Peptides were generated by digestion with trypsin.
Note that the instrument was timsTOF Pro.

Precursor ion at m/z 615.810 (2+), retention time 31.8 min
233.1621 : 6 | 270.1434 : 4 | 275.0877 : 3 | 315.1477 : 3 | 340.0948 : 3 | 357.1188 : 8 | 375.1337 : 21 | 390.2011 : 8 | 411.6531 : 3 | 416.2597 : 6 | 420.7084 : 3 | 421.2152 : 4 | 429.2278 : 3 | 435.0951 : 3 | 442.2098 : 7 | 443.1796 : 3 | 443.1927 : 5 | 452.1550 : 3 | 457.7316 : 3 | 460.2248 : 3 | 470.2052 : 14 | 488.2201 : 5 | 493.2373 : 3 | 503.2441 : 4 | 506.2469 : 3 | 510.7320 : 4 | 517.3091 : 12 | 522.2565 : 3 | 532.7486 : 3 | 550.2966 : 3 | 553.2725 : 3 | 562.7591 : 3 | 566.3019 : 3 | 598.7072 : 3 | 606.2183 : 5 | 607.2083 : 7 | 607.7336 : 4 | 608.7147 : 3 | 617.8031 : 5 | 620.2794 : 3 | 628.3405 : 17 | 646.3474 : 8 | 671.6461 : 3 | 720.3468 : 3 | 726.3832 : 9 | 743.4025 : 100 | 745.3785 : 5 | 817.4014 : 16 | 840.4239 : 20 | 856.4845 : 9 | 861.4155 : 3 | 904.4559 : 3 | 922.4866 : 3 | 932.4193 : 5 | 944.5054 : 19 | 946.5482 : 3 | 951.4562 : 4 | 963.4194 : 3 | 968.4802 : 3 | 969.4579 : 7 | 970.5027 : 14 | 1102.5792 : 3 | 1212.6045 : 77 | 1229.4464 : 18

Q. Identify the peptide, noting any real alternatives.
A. QMDIPETLQR, probability 0.99

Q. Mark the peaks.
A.
* 357.1188 = b3-H2O
* 375.1337 = b3
* 416.2597 = y3
* 460.2248 = a4
* 470.2052 = b4-H2O
* 488.2201 = b4
* 517.3091 = y4
* 628.3405 = y5-H2O
* 646.3474 = y5
* 726.3832 = y6-NH3
* 743.4025 = y6
* 856.4845 = y7

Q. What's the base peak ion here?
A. m/z 743.4025 = y6; the last 6 residues (PETLQR), charge 1+.

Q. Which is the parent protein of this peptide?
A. Tryptophan halogenase (CCNA_02898, A0A0H3CA91), residues 409 to 418.